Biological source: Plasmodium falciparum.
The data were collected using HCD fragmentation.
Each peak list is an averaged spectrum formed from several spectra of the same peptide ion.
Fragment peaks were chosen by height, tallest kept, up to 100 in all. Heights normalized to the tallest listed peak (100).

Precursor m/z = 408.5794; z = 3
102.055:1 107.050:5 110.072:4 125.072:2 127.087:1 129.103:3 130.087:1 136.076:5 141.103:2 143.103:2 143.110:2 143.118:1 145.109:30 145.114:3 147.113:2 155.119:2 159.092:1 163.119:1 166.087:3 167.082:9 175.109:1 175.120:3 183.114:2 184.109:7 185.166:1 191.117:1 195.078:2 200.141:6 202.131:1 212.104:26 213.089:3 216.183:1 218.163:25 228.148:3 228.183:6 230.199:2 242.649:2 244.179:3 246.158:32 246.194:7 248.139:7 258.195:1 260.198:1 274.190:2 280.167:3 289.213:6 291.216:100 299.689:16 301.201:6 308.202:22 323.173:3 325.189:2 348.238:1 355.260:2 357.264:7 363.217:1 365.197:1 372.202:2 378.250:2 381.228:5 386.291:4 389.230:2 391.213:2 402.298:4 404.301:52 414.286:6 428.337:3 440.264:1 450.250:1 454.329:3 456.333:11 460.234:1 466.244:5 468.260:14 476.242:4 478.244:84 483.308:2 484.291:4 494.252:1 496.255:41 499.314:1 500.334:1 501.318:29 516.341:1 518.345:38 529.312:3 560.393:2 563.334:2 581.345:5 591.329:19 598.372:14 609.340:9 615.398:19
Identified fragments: 136.076: Y immonium, 145.109: intact tag, 184.109: internal PN-CO, 212.104: internal PN, 218.163: a1, 246.158: b1, 274.190: y1-NH3, 291.216: y1, 299.689: y4-NH3++, 308.202: y4++, 325.189: internal IPN, 381.228: a2, 386.291: y2-H2O, 391.213: b2-H2O, 404.301: y2, 468.260: a3, 478.244: b3-H2O, 496.255: b3, 500.334: y3-H2O, 501.318: y3-NH3, 518.345: y3, 581.345: a4, 591.329: b4-H2O, 598.372: y4-NH3, 609.340: b4, 615.398: y4
Likeliest peptide: (itraq4)-TYSIPNLK(itraq4)
Conf.: 0.99
Next best: nothing close
Elemental formula: C51[13C]6H94N12[15N]2O15 | Intensity explained: 76% | Backbone bonds with an ion: 6 of 7 | Residues whose order the peaks leave open: Y2-S3